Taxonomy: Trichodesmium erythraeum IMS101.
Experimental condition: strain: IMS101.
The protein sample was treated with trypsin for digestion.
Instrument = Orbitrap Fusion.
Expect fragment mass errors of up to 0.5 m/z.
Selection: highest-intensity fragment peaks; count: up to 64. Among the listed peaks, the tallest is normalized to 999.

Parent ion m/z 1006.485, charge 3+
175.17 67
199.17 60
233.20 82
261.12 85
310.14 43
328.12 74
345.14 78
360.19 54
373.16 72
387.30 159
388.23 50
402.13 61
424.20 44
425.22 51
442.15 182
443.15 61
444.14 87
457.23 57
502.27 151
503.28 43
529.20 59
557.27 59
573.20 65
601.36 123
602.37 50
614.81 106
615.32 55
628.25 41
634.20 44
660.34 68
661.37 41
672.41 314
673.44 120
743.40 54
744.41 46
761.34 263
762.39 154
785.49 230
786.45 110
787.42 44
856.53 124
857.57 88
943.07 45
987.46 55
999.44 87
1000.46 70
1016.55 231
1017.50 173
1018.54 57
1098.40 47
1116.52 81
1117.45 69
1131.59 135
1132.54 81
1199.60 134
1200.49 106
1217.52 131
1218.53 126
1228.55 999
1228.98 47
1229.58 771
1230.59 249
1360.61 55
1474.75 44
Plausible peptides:
#1 IFVYHTPEETPTENMPDC(cam)AIAVDVLR, 99%
Modified residues: carbamidomethylation on C18 | Calculated monoisotopic mass: 3016.4310 Da | Matched intensity: 65% | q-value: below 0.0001 | From protein: Probable 2-phosphosulfolactate phosphatase (comB, Q116L2) | Protein positions: 3-28 | Taxon: Trichodesmium erythraeum | Observed mass: 3016.433 Da | Residues the ladder does not order: I1-F2, Y4-H5, P7-E8, P11-M15, V24-L25
Peak annotations:
| m/z | ion |
|---|---|
| 175.17 | y1 |
| 233.20 | a2 |
| 261.12 | b2 |
| 360.19 | b3 |
| 387.30 | y3 |
| 388.23 | y3 isotope |
| 502.27 | y4 |
| 503.28 | y4 isotope |
| 601.36 | y5 |
| 602.37 | y5 isotope |
| 614.81 | y11 2+ |
| 660.34 | b5 |
| 672.41 | y6 |
| 673.44 | y6 isotope |
| 743.40 | b6-H2O |
| 761.34 | b6 |
| 762.39 | b6 isotope |
| 785.49 | y7 |
| 786.45 | y7 isotope |
| 856.53 | y8 |
| 857.57 | y8 isotope |
| 987.46 | b8 |
| 999.44 | y9-NH3 |
| 1000.46 | y9-NH3 isotope |
| 1016.55 | y9 |
| 1017.50 | y9 isotope |
| 1116.52 | b9 |
| 1117.45 | b9 isotope |
| 1131.59 | y10 |
| 1132.54 | y10 isotope |
| 1199.60 | b10-H2O |
| 1200.49 | b10-H2O isotope |
| 1217.52 | b10 |
| 1218.53 | b10 isotope |
| 1228.55 | y11 |